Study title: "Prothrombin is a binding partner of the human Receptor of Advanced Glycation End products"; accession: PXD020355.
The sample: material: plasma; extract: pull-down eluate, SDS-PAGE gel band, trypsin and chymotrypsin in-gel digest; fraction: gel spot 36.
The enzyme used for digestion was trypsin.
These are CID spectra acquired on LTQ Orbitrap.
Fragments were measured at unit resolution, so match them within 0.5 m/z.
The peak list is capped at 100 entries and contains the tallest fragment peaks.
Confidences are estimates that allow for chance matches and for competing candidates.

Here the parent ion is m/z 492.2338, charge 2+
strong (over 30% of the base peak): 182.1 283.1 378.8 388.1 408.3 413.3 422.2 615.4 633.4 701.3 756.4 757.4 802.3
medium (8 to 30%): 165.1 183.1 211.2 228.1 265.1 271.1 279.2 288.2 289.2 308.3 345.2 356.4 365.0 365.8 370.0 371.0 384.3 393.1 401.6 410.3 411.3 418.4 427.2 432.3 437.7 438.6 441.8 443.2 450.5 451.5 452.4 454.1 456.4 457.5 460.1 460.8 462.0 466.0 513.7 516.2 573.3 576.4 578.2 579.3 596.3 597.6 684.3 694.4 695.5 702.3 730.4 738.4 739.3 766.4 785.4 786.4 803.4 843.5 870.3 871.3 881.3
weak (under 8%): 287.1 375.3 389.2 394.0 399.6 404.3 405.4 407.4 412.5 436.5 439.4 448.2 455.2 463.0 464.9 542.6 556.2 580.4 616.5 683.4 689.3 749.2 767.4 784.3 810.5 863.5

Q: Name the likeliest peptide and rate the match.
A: INC[Carbamidomethyl]QGKTY
Posterior probability: 99%

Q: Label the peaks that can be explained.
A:
y1+ 182.1
b2-NH3+ 211.2
b2+ 228.1
y2-H2O+ 265.1
y2+ 283.1
y6++ 378.8
b3+ 388.1
b3+ 13C 389.2
y3+ 411.3
b4+ 516.2
b5-NH3+ 556.2
b5+ 573.3
y5+ 596.3
b6-H2O+ 683.4
b6-NH3+ 684.3
b6+ 701.3
b6+ 13C 702.3
y6+ 756.4
y6+ 13C 757.4
b7-H2O+ 784.3
b7+ 802.3
b7+ 13C 803.4
y7+ 870.3
y7+ 13C 871.3

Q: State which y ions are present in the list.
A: y1, y2, y3, y5, y6 and y7.